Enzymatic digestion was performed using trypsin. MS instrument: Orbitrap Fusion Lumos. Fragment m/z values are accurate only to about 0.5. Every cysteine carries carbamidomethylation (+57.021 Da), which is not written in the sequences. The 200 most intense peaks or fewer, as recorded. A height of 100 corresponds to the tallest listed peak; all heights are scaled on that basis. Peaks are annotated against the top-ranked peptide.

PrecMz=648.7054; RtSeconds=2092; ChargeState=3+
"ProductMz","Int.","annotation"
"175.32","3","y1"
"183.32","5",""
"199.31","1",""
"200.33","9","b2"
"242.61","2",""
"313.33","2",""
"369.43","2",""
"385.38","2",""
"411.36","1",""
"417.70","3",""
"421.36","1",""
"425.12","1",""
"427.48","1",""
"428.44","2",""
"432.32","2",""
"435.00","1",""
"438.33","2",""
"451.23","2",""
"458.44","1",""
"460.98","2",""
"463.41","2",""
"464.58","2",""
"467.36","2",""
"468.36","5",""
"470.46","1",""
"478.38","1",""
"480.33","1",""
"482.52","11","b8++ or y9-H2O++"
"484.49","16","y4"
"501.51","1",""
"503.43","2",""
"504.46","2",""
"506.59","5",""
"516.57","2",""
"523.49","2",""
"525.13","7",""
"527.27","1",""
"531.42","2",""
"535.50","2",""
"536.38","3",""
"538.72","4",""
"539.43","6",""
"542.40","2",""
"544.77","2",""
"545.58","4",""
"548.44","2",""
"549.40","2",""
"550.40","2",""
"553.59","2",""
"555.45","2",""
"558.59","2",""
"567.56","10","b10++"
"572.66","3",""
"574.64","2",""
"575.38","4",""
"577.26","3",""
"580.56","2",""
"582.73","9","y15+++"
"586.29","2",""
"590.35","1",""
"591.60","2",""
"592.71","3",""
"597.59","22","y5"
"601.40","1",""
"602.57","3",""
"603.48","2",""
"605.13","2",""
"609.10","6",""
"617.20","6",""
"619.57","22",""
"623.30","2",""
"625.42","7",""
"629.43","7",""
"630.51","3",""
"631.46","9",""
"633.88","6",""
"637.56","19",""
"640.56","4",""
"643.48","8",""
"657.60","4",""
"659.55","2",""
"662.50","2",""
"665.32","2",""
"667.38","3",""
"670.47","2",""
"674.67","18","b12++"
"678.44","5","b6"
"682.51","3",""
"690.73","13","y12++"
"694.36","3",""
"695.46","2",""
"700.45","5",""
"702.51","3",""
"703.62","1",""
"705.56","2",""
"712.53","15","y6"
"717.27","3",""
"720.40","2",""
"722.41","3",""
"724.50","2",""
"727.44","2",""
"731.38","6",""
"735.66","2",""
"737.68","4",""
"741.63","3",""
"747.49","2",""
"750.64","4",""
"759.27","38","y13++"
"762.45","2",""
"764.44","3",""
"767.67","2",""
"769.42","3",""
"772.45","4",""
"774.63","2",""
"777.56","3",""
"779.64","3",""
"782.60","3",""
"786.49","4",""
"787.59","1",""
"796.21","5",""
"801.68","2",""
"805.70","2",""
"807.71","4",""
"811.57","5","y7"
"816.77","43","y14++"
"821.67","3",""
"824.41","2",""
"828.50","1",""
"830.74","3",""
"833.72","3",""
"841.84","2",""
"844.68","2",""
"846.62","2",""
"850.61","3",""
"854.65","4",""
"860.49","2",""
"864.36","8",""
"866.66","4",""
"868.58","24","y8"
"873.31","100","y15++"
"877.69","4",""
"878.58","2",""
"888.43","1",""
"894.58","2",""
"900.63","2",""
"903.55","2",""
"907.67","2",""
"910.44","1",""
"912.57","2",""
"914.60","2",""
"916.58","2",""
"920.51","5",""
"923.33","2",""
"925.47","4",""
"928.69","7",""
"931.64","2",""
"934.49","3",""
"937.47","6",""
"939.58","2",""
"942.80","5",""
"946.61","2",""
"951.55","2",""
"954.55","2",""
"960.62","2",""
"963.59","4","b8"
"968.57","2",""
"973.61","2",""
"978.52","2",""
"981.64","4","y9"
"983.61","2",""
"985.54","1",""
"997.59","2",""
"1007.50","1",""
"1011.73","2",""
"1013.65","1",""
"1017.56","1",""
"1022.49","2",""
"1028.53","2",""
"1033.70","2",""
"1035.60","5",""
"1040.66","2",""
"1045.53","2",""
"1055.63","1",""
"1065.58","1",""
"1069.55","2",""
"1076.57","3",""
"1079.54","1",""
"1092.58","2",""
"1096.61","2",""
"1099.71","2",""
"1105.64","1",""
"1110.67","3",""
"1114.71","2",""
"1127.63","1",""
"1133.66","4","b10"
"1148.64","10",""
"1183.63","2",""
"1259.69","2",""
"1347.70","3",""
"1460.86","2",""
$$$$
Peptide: AQLDHLREIGVDLPIVR
P(correct): 0.99
Mods: none
Formula: C86H146N26O25
Calculated mass: 1943.0952 Da
Precursor error: -0.4 ppm
Bond coverage: 12 of 16
Observed mass: 1943.094 Da